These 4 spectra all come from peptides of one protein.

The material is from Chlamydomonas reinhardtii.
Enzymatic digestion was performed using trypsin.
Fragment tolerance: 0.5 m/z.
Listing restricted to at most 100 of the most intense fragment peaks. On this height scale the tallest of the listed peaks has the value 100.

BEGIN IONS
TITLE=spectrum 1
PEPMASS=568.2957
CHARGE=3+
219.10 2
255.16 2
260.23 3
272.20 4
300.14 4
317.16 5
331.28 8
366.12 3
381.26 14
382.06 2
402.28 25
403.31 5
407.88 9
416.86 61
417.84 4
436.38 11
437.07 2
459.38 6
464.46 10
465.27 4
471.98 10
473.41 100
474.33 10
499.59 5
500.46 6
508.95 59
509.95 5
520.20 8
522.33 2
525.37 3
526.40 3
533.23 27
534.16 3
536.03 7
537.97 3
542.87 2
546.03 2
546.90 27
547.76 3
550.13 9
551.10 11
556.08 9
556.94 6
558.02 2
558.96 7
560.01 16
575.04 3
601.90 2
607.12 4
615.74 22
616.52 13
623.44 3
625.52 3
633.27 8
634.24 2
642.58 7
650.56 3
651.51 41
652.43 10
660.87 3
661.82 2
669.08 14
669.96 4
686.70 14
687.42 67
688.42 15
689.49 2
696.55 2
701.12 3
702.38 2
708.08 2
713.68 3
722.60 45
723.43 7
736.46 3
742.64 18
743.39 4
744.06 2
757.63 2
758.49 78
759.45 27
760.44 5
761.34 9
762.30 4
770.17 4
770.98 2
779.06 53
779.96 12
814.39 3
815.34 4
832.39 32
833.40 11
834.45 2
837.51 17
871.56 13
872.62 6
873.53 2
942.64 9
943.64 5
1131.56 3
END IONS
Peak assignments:
y(2)+ 260.23
y(3)+ 331.28
y(4)+ 402.28
y(7)+ 687.42
y(8)+ 758.49
y(9)+ 871.56
y(9)++ 436.38
y(10)+ 942.64
y(10)++ 471.98
y(11)++ 536.03
y(15)++ 708.08
b(5)+ 520.20
b(6)+ 633.27
b(7)+ 761.34
b(7)++ 381.26
b(8)+ 832.39
b(8)++ 416.86
b(10)++ 508.95
b(11)+ 1131.56
b(12)++ 615.74
b(13)++ 651.51
b(15)++ 722.60
b(16)++ 779.06
b(7)-H2O+ 743.39
b(8)-H2O+ 814.39
b(8)-H2O++ 407.88
b(9)-H2O++ 464.46
y(5)+ or b(9)++ 473.41
y(4)+ iso1 403.31
b(6)+ iso1 634.24
y(7)+ iso1 688.42
y(8)+ iso1 759.45
b(7)+ iso1 762.30
b(8)+ iso1 833.40
y(9)+ iso1 872.62
y(10)+ iso1 943.64
Leading candidate: QC(cam)SSGLQAIADVAAAIK
Conf.: 99%

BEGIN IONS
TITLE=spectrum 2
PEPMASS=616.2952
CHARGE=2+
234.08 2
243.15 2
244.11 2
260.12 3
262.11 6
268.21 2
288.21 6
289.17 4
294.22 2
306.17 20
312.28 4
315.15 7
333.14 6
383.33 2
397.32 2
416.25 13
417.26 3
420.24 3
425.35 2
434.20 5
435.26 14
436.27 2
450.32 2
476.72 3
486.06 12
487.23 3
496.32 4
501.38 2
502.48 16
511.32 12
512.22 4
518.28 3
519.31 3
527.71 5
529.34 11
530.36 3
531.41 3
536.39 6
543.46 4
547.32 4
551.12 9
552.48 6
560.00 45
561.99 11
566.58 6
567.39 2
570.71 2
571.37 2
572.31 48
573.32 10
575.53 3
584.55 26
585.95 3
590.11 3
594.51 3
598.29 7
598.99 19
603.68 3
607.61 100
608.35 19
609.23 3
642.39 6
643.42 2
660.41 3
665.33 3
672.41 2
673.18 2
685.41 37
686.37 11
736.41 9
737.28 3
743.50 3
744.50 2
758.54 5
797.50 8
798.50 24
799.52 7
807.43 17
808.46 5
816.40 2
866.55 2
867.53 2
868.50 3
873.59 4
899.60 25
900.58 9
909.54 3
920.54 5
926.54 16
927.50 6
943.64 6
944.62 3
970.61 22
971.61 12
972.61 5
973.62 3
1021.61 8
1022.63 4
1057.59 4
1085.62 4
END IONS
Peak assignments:
y(2)+ 306.17
y(3)+ 435.26
y(4)+ 572.31
y(5)+ 685.41
y(6)+ 798.50
y(7)+ 899.60
y(8)+ 970.61
y(8)++ 486.06
b(2)+ 262.11
b(3)+ 333.14
b(4)+ 434.20
b(5)+ 547.32
b(6)+ 660.41
b(7)+ 797.50
b(8)+ 926.54
b(9)+ 1057.59
y(2)-H2O+ 288.21
b(2)-H2O+ 244.11
b(3)-H2O+ 315.15
b(4)-H2O+ 416.25
b(5)-H2O+ 529.34
b(6)-H2O+ 642.39
a(2)+ 234.08
parent-H2O++ 607.61
y(3)+ iso1 436.27
b(5)-H2O+ iso1 530.36
y(4)+ iso1 573.32
b(6)-H2O+ iso1 643.42
y(5)+ iso1 686.37
y(6)+ iso1 799.52
y(7)+ iso1 900.58
b(8)+ iso1 927.50
y(8)+ iso1 971.61
Leading candidate: C(cam)TATLLHEMR
Conf.: 99%

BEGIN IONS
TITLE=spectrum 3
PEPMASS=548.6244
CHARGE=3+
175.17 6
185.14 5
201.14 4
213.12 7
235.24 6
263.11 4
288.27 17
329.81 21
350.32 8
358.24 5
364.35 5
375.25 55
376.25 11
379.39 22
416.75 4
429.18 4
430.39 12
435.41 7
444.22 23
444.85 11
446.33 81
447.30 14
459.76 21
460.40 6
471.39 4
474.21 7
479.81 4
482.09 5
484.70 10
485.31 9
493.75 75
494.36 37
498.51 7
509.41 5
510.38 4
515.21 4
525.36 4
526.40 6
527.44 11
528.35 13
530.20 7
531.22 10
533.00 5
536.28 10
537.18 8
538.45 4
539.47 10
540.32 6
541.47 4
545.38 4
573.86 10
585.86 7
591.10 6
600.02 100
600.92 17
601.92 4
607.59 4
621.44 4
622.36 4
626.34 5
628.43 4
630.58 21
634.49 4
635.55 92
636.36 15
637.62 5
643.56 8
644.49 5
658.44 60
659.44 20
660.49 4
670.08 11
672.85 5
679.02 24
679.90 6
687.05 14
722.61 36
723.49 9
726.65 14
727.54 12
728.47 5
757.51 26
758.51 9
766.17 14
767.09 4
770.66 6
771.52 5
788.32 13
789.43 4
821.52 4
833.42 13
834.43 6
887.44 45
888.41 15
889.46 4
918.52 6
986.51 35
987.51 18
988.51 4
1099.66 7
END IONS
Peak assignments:
y(1)+ 175.17
y(2)+ 288.27
y(3)+ 375.25
y(4)+ 446.33
y(5)+ 545.38
y(6)+ 658.44
y(6)++ 329.81
y(7)+ 757.51
y(7)++ 379.39
b(7)+ 788.32
b(8)+ 887.44
b(8)++ 444.22
b(9)+ 986.51
b(9)++ 493.75
b(10)+ 1099.66
b(11)++ 600.02
b(12)++ 635.55
b(13)++ 679.02
y(3)-NH3+ 358.24
y(5)-H2O+ 527.44
y(5)-NH3+ 528.35
b(13)-H2O++ 670.08
b(14)-H2O++ 726.65
y(3)+ iso1 376.25
y(4)+ iso1 447.30
y(6)+ iso1 659.44
y(7)+ iso1 758.51
b(7)+ iso1 789.43
b(8)+ iso1 888.41
b(9)+ iso1 987.51
Leading candidate: RNTADDDVVIVASLR
Conf.: 99%

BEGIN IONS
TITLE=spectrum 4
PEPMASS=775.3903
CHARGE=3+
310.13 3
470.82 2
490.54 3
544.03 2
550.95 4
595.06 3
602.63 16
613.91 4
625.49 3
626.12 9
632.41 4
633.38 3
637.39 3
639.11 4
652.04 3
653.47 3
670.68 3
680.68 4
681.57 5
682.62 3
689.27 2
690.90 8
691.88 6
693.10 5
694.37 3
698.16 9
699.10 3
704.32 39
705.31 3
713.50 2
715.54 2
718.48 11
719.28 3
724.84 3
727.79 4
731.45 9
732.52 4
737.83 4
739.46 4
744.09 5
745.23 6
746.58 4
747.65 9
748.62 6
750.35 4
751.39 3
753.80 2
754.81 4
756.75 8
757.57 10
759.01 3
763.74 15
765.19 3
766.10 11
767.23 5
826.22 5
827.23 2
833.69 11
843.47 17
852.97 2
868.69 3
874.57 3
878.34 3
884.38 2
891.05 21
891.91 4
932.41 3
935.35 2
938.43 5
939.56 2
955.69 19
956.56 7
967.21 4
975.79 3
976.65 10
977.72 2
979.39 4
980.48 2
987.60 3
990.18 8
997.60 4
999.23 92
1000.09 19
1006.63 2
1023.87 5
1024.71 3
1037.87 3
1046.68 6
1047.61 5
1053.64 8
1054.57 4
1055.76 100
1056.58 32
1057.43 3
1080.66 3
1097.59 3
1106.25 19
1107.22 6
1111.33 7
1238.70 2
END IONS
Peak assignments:
y(6)+ 602.63
y(7)+ 731.45
y(14)++ 747.65
y(16)++ 833.69
y(17)++ 891.05
y(18)++ 955.69
y(19)++ 999.23
y(20)++ 1055.76
y(20)+++ 704.32
y(21)++ 1106.25
y(19)-H2O++ 990.18
y(7)+ iso1 732.52
Leading candidate: ITISEDDGIRGSTTM(ox)ETLGALK
Conf.: 99%

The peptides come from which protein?
acetyl-CoA C-acyltransferase (CHLRE_17g723650v5, A8J6J6).

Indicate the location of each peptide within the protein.
RNTADDDVVIVASLR (42-56), QCSSGLQAIADVAAAIK (134-150), ITISEDDGIRGSTTMETLGALK (253-274), CTATLLHEMR (399-408).

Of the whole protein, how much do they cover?
A total of 64 of 461 residues (14%).